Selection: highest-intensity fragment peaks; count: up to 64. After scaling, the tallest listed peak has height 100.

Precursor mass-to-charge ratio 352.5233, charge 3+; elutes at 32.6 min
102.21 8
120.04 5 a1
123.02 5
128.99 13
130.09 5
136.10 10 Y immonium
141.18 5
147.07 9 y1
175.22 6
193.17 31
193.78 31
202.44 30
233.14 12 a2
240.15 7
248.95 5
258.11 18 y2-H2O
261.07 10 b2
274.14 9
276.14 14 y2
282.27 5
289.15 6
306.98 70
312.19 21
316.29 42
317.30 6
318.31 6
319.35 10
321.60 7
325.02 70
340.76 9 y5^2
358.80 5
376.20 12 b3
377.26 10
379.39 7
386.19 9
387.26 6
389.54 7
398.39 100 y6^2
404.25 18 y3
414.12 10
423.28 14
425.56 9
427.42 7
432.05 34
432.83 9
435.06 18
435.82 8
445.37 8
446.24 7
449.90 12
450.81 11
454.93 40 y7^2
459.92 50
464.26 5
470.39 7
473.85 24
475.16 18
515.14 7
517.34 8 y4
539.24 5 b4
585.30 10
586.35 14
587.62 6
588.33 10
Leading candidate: M(ox)LDYLKEK
Confidence: almost certain, 99%
Other candidates: nothing close
Chemical formula: C47H78N10O15S
Error: +10.6 ppm
Backbone bonds with an ion: 7 of 7
Stretches of unproven order: none

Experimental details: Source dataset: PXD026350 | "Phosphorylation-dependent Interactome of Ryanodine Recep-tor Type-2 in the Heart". The sample material stems from Mus musculus. Sample conditions: material: heart ventricle lysate. Proteolysis was carried out with trypsin. Note that the data were acquired on LTQ Orbitrap Discovery with CID fragmentation. Low-resolution MS/MS; allow 0.5 m/z on fragment masses.